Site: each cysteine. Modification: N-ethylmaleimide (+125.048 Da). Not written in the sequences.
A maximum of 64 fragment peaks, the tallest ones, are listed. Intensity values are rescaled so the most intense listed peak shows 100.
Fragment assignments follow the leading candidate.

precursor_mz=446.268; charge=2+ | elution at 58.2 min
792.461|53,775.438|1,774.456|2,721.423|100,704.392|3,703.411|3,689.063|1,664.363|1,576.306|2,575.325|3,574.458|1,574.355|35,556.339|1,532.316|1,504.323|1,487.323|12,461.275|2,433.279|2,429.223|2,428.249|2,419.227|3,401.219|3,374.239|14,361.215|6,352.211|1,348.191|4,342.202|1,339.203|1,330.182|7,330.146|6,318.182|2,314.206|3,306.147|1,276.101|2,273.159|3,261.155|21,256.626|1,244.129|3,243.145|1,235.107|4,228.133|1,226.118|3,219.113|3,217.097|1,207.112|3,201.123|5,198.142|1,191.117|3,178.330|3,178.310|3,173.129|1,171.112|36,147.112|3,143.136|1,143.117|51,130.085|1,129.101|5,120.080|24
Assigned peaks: 147.112 is y1 +K | 261.155 is y2 +N | 374.239 is y3 +L | 487.323 is y4 +L | 574.355 is y5 +S | 721.423 is y6 +F | 361.215 is y6 2+ | 792.461 is y7 +A | 171.112 is b2 +VA | 318.182 is b3 +F | 129.101 is y1-H2O | 130.085 is y1-NH3 | 243.145 is y2-H2O | 244.129 is y2-NH3 | 556.339 is y5-H2O | 703.411 is y6-H2O | 704.392 is y6-NH3 | 352.211 is y6-H2O 2+ | 774.456 is y7-H2O | 775.438 is y7-NH3 | 143.117 is a2 | 173.129 is internal SL-CO | 191.117 is internal AF-CO | 201.123 is internal SL | 207.112 is internal FS-CO | 217.097 is internal FS-H2O | 219.113 is internal AF | 228.133 is internal LN | 235.107 is internal FS | 306.147 is internal AFS | 314.206 is internal SLL | 330.182 is internal FSL-H2O | 348.191 is internal FSL | 419.227 is internal AFSL | 428.249 is internal SLLN | 461.275 is internal FSLL | 120.080 is F immonium
Proposed sequence: VAFSLLNK
Confidence: 0.99
Other possibilities: none close
PTMs: none | Molecular formula: C42H70N10O11 | Share of listed intensity explained: 91% | Bond coverage: 7 of 7 | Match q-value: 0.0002 | Order not fixed by the main ion series: none

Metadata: Species listed for the study: Yarrowia lipolytica and Rhodotorula toruloides. The protease here was trypsin. The peptide ions were fragmented by HCD.